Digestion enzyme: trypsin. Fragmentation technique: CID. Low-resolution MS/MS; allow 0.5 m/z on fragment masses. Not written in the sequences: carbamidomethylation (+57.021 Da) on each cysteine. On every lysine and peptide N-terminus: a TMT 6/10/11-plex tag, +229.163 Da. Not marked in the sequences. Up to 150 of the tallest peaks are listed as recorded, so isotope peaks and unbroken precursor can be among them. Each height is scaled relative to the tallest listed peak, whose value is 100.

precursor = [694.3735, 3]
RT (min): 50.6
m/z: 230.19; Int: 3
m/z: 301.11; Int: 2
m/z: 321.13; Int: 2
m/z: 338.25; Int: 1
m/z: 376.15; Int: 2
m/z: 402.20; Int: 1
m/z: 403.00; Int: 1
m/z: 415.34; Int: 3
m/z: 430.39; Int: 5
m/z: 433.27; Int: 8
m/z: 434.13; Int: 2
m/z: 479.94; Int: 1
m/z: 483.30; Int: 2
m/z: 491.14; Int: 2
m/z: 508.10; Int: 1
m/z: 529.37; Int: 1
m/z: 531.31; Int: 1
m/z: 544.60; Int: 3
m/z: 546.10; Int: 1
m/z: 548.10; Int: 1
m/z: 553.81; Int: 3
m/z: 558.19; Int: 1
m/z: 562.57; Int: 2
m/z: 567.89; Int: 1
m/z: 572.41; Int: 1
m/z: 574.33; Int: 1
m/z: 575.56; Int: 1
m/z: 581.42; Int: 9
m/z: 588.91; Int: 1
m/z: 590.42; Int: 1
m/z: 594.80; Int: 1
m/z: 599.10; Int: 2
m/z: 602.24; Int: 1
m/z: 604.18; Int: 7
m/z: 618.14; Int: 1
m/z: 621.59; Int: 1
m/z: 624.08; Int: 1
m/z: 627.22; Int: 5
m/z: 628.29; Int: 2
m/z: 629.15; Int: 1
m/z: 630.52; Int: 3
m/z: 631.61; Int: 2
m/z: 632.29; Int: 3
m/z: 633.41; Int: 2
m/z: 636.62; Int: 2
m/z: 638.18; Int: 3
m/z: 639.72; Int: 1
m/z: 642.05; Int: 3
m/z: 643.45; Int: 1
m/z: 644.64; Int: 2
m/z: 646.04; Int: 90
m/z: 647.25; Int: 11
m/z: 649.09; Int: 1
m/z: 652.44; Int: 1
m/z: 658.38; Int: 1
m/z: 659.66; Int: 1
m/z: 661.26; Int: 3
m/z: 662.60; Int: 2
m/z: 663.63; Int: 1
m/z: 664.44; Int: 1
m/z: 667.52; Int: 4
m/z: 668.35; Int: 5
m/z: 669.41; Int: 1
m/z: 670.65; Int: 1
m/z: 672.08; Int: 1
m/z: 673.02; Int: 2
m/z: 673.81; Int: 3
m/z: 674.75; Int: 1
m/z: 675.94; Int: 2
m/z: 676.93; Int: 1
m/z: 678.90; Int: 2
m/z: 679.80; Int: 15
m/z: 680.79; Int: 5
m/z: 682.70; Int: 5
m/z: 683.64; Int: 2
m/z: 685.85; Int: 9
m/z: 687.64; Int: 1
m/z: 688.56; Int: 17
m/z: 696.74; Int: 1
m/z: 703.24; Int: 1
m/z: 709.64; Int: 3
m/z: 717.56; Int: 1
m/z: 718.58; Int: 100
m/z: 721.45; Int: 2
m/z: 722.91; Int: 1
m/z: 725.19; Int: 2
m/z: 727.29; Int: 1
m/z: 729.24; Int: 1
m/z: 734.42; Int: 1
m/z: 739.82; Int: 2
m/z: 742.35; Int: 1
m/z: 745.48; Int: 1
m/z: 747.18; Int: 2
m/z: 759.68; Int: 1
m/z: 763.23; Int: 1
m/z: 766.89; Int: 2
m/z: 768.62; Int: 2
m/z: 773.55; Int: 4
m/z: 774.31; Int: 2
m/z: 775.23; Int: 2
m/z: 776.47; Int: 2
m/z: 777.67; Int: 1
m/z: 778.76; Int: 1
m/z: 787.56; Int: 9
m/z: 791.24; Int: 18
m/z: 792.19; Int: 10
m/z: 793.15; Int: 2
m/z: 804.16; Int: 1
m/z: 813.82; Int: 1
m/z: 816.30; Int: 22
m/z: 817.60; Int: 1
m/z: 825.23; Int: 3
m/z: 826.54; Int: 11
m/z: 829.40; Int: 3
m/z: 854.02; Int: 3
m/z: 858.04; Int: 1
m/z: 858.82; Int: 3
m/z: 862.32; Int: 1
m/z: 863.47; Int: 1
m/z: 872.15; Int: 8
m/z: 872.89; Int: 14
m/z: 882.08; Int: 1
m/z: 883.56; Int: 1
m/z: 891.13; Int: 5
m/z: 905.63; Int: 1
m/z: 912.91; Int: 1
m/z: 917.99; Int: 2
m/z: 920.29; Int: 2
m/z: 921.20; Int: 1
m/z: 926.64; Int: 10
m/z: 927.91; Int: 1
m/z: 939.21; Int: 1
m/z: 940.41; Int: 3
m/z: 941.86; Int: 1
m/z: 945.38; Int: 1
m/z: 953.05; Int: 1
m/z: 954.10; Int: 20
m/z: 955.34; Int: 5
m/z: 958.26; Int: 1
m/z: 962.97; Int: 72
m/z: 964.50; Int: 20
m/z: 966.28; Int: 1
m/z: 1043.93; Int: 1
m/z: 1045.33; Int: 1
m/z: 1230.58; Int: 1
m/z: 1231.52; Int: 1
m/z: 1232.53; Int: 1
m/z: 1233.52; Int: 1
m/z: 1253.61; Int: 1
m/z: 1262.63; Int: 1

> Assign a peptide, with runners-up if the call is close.
AETDTGKEPWGLYR
Match confidence: very strong
Not ruled out: none close

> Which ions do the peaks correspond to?
581.42 b7^2+; 646.04 b8^2+ or b4; 685.85 b9-17^2+ or b9-18^2+; 688.56 precursor-18^3+; 718.58 y10^2+; 787.56 b10^2+; 791.24 y6; 792.19 y6 iso1; 816.30 b11^2+; 826.54 y12^2+; 872.89 b12^2+; 954.10 b13^2+